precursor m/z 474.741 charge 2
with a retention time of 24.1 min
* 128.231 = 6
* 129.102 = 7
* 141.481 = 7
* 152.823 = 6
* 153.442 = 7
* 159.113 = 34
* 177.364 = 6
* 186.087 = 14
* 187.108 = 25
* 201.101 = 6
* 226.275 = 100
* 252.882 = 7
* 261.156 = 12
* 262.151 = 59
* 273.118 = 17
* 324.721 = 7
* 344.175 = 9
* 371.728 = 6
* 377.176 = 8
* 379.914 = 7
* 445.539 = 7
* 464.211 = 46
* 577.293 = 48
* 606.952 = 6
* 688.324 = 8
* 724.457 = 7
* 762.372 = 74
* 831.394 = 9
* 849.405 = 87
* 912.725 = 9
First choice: VSGQLSDSR (very strong)
Modified residues: none; Monoisotopic mass: 947.4672 Da; Intensity explained: 67%; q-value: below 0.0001; Observed mass: 947.467 Da; Residues whose order the peaks leave open: G3-Q4, S8-R9
Explained peaks:
849.405	y8
762.372	y7
262.151	y2
577.293	y5
464.211	y4
159.113	a2
187.108	b2
273.118	int. SGQ
186.087	int. GQ
344.175	y6-H2O++
831.394	y8-H2O
688.324	y6-NH3
377.176	y3

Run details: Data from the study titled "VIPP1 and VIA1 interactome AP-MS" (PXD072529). The study's record names Synechocystis sp. PCC 6803 and Chlamydomonas reinhardtii. Enzymatic digestion was performed using trypsin. For these spectra the fragmentation method was HCD.